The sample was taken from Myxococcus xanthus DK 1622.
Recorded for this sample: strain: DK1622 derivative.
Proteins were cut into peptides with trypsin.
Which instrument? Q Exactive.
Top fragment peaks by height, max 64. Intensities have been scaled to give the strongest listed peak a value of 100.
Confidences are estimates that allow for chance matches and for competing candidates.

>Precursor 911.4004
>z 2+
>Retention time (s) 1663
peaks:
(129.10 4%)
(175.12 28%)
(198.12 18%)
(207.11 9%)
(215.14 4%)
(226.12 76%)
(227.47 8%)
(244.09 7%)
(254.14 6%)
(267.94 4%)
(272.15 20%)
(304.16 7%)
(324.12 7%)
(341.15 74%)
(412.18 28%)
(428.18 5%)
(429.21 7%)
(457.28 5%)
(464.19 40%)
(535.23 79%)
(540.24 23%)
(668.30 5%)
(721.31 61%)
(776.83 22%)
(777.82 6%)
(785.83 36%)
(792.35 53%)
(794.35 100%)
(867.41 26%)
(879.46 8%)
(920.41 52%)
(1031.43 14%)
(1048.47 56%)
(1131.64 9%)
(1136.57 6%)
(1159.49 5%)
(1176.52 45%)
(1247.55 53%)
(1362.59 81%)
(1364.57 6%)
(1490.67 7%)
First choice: FSPQDAQQQAWAC(+57.02)ER
Chance of being right: 99%
Modified residues: carbamidomethylation on C13 | Formula: C77H112N24O26S | Precursor mass error: -2.1 ppm | Matched intensity: 86% | Cleavages seen: 12 of 14 | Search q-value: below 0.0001 | Protein: Lipoprotein (MXAN_2903, Q1D8A9) | Residues: 315-329 | Species: Myxococcus xanthus | Neutral mass: 1820.786 Da | Order not shown by the fragments: F1-S2, P3-Q4
Peaks accounted for:
- y_1, 175.12
- internal-PQ-CO, 198.12
- a_2, 207.11
- internal-PQ, 226.12
- internal-QD, 244.09
- y_2, 304.16
- internal-PQD, 341.15
- internal-PQDA, 412.18
- internal-SPQD, 428.18
- y_3, 464.19
- y_4, 535.23
- internal-PQDAQ, 540.24
- internal-PQDAQQ, 668.30
- y_5, 721.31
- y_13-NH3²⁺, 785.83
- y_6, 792.35
- y_13²⁺, 794.35
- y_7, 920.41
- y_8-NH3, 1031.43
- y_8, 1048.47
- y_9-NH3, 1159.49
- y_9, 1176.52
- y_10, 1247.55
- y_11, 1362.59